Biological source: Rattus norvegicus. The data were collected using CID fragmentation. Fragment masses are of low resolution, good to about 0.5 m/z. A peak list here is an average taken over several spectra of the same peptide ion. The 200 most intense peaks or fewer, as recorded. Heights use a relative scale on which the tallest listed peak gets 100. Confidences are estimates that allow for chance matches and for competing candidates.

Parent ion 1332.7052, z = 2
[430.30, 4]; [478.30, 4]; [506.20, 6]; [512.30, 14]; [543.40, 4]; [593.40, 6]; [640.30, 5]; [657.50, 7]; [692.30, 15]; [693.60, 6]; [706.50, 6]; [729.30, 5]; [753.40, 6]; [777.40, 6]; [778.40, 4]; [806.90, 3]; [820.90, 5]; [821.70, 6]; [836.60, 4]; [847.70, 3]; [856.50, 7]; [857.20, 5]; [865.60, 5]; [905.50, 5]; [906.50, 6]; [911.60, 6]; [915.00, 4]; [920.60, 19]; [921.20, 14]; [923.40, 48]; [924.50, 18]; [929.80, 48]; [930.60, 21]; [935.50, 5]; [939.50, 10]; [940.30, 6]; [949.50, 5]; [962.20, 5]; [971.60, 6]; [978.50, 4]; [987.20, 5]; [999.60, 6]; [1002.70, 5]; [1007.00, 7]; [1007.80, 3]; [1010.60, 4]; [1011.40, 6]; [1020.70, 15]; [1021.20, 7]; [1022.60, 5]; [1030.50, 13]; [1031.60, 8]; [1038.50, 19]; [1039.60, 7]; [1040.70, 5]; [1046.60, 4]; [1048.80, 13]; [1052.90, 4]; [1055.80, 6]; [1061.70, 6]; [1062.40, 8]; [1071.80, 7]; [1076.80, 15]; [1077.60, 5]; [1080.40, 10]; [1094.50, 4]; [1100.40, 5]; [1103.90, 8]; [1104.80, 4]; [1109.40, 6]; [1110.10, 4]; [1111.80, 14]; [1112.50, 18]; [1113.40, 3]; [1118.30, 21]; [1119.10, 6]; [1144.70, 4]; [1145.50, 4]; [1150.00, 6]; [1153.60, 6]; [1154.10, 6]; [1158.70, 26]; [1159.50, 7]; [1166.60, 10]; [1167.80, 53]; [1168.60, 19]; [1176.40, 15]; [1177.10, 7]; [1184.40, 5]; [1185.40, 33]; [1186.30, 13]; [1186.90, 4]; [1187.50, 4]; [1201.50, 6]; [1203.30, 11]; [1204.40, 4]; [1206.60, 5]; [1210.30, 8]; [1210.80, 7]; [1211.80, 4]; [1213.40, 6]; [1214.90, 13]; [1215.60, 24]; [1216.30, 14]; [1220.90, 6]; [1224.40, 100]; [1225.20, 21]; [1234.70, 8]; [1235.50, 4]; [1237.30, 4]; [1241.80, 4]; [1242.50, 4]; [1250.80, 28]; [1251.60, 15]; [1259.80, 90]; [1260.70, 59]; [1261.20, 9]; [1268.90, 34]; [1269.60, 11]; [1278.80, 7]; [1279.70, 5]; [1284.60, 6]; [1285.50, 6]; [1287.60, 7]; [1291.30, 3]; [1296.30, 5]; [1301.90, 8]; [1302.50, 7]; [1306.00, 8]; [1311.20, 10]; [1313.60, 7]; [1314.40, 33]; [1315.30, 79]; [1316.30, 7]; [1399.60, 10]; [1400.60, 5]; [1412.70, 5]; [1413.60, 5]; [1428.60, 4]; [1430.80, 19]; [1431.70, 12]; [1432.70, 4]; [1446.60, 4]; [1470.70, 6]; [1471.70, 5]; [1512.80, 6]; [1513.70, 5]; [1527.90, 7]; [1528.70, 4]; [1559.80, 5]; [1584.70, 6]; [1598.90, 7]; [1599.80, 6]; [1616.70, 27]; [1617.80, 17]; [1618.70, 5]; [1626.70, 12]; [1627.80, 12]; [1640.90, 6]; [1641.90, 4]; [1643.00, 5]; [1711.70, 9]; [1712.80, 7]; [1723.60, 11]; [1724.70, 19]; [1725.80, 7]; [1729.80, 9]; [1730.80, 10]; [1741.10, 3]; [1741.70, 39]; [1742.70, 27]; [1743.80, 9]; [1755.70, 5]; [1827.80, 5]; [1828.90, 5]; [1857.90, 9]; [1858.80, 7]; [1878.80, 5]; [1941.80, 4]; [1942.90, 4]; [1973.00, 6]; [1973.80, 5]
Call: Q(-17.03)LAPIWDKLGETYKDHENIVIAK (confidence 0.99)
Modifications: cyclisation to pyroglutamate on Q1 | Theoretical neutral mass: 2663.3959 Da | Intensity explained: 38% | Bond coverage: 16 of 22 | Protein match: Protein disulfide-isomerase (P4hb, P04785) | Species: Rattus norvegicus | Residues whose order the peaks leave open: Q1-A3, P4-I5, G10-E11, T12-Y13, E17-N18
Matched peaks: 430.30 = y4 | 506.20 = b5 | 543.40 = y5 | 640.30 = y6-NH3 | 692.30 = b6 | 923.40 = y8 | 924.50 = y8 13C | 929.80 = y16(2+) | 935.50 = b8 | 1030.50 = b9-H2O | 1031.60 = b9-H2O 13C | 1038.50 = y9 | 1039.60 = y9 13C | 1166.60 = y10 | 1167.80 = b20(2+) | 1185.40 = y20(2+) | 1224.40 = b21(2+) | 1259.80 = b22(2+) | 1412.70 = y12-H2O | 1430.80 = y12 | 1431.70 = y12 13C | 1470.70 = a13 | 1616.70 = y14 | 1617.80 = y14 13C | 1626.70 = b14 | 1627.80 = b14 13C | 1711.70 = y15-H2O | 1724.70 = b15-NH3 | 1725.80 = b15-NH3 13C | 1729.80 = y15 | 1730.80 = y15 13C | 1741.70 = b15 | 1742.70 = b15 13C | 1857.90 = y16 | 1858.80 = y16 13C | 1878.80 = b16 | 1973.00 = y17 | 1973.80 = y17 13C